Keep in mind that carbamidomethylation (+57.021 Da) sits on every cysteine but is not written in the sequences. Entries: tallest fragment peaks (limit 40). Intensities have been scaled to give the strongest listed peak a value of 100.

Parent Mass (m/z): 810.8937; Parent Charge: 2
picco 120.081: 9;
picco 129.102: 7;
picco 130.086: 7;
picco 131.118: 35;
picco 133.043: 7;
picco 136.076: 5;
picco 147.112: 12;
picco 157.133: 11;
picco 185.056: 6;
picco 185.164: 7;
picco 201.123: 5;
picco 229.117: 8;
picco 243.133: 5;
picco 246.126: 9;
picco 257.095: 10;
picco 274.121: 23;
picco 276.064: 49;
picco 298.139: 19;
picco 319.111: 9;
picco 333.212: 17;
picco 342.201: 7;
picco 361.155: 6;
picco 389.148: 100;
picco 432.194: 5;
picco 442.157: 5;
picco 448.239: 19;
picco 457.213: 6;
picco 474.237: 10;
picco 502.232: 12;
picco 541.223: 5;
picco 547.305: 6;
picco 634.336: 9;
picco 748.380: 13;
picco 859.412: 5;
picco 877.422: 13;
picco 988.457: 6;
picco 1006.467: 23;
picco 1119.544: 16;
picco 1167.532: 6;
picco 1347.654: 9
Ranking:
1) LCDLLEENSVDSVK (near certain)
Modified residues: only the fixed ones
Chemical formula: C67H113N17O27S
Source protein: DNA-directed RNA polymerase subunit beta' (rpoC, B4EYU8)
Position in protein: 868-881
Taxon: Proteus mirabilis
Interpreted peaks: 389.15 = b3, 276.06 = CD internal, 1006.47 = y9, 274.12 = b2, 448.24 = y4, 333.21 = y3, 1119.54 = y10, 877.42 = y8, 748.38 = y7, 147.11 = y1, 502.23 = b4, 474.24 = a4, 634.34 = y6, 246.13 = a2, 1347.65 = y12, 229.12 = DL internal, 129.10 = y1-H2O, 133.04 = immonium C(cam), 130.09 = y1-NH3, 342.20 = DLL internal, 988.46 = y9-H2O, 547.31 = y5, 361.16 = a3, 201.12 = DL-CO internal, 243.13 = LE internal, 859.41 = y8-H2O

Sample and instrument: The study's record names Candida albicans and Proteus mirabilis HI4320. Recorded for this sample: strain: HI4320; medium: KBM cell culture medium; treatment: none (unconditioned medium); time: 5 h. Enzyme: trypsin. MS/MS acquired on Q Exactive HF.